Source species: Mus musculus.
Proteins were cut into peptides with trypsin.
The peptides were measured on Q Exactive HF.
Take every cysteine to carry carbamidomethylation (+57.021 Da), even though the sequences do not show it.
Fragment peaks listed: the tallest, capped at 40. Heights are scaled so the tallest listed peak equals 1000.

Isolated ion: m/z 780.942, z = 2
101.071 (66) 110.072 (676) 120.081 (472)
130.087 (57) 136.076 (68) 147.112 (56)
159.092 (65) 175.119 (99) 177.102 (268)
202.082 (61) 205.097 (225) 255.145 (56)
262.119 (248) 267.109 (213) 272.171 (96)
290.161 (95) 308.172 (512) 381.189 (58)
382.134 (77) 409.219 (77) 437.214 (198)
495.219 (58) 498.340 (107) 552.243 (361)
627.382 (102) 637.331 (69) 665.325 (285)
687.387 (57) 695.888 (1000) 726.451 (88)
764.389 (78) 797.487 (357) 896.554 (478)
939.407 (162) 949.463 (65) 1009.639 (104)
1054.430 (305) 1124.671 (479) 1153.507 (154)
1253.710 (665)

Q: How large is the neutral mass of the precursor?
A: 1559.869 Da, found by subtracting 1.00728 from the m/z and multiplying the difference by 2.

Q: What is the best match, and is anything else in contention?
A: AVHEDIVAVELLPR (prob. 99%)

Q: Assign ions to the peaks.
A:
y1 175.12
y2 272.17
y4 498.34
y5 627.38
y6 726.45
y7 797.49
y8 896.55
y9 1009.64
y10 1124.67
y11 1253.71
y12++ 695.89
b3 308.17
b4 437.21
b5 552.24
b6 665.33
b7 764.39
y2-NH3 255.15
b3-H2O 290.16
a4 409.22
a6 637.33
int(HE) 267.11
int(HED) 382.13
int(HEDI) 495.22
imm. H 110.07
Likely also present: GFGFVDFNSEEDAK (2+), giving y1 147.11, b2 205.10, b3 262.12, y8 939.41, y9 1054.43, y10 1153.51